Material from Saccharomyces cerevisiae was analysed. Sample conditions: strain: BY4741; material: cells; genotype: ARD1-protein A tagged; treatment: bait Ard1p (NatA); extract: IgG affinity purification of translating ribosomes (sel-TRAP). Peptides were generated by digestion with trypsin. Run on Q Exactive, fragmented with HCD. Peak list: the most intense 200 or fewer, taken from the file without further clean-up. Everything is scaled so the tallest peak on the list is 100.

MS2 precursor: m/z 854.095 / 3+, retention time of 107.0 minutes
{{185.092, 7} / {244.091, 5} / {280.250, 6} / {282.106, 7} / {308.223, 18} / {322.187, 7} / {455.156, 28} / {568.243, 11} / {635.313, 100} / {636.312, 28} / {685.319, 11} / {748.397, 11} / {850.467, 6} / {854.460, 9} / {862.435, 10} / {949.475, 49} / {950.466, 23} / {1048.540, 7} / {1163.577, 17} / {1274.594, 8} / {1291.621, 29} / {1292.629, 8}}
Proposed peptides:
- [+42.0106]-MDPSLVLEQTIQDVSNLPSEFR 90%
Chemical formula: C111H178N28O39S
Theoretical neutral mass: 2559.2527 Da
Intensity explained: 83%
Protein: Chromatin modification-related protein YNG2 (YNG2, P38806)
Position in protein: 1-22
Precursor neutral mass: 2559.263 Da
Stretches of unproven order: M1-V6, L7-I11, P18-E20, F21-R22
Ion assignments: 322.187 y2; 635.313 y5; 748.397 y6; 862.435 y7; 949.475 y8; 1048.540 y9; 1163.577 y10; 1291.621 y11; 685.319 b6; 1274.594 y11-17; 455.156 b4-18; 568.243 b5-18; 185.092 int PS; 244.091 int QD; 636.312 y5 iso1; 1292.629 y11 iso1